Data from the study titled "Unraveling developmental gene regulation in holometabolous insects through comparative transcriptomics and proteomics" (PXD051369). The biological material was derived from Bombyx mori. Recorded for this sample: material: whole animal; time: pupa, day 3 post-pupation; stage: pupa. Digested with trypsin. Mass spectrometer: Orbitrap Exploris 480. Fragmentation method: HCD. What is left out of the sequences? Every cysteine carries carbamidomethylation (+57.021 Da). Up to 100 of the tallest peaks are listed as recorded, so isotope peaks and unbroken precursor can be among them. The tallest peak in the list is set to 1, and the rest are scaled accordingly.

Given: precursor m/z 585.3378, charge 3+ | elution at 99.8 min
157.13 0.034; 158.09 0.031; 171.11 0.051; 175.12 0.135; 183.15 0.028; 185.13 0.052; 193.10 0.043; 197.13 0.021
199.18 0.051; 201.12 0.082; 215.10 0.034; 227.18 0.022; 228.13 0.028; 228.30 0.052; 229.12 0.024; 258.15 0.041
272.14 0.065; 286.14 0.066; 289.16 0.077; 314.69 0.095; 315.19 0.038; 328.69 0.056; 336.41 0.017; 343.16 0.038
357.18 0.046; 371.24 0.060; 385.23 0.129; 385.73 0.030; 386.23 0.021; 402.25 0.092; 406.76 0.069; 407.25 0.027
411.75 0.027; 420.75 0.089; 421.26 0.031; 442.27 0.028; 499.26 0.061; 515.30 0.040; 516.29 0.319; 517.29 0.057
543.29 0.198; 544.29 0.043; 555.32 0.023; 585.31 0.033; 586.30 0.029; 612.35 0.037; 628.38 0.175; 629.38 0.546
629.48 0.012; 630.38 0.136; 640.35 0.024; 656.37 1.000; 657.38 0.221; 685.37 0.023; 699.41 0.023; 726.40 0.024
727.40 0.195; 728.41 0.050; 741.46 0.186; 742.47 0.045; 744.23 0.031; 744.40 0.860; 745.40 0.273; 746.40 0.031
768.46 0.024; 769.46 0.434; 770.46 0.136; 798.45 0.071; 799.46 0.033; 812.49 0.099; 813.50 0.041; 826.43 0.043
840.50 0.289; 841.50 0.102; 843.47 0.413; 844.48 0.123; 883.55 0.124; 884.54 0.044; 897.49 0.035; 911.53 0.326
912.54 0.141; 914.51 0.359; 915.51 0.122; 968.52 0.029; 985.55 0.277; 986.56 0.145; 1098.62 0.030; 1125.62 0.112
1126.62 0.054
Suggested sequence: TRDGLLIAAVDLNLNR
Confidence in the match: very high
Chemical formula: C75H132N24O24
Error: +4.0 ppm
Explained intensity: 85%
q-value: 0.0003
Taxon: Bombyx mori
Observed mass: 1752.992 Da
Assignments:
157.13 → internal-IA-CO
158.09 → y1-NH3
171.11 → internal-GL
175.12 → y1
185.13 → internal-IA
199.18 → internal-LL-CO
201.12 → internal-DL-CO
215.10 → internal-VD
227.18 → internal-LL
228.13 → internal-LN
229.12 → internal-DL
272.14 → y2-NH3
286.14 → internal-DGL
289.16 → y2
328.69 → b6++
343.16 → internal-DLN
357.18 → internal-AAVD
385.23 → b7++
385.73 → b7++ isotope
386.23 → b7++ 2nd isotope
402.25 → y3
411.75 → b8-H2O++
420.75 → b8++
499.26 → y4-NH3
515.30 → a5
516.29 → y4
517.29 → y4 isotope
543.29 → b5
612.35 → y5-NH3
628.38 → a6
629.38 → y5
630.38 → y5 isotope
656.37 → b6
657.38 → b6 isotope
741.46 → a7
742.47 → a7 isotope
744.40 → y6
745.40 → y6 isotope
746.40 → y6 2nd isotope
769.46 → b7
770.46 → b7 isotope
840.50 → b8
841.50 → b8 isotope
843.47 → y7
844.48 → y7 isotope
897.49 → y8-NH3
911.53 → b9
912.54 → b9 isotope
914.51 → y8
915.51 → y8 isotope
968.52 → y9-NH3
985.55 → y9
986.56 → y9 isotope
1098.62 → y10
1125.62 → b11
1126.62 → b11 isotope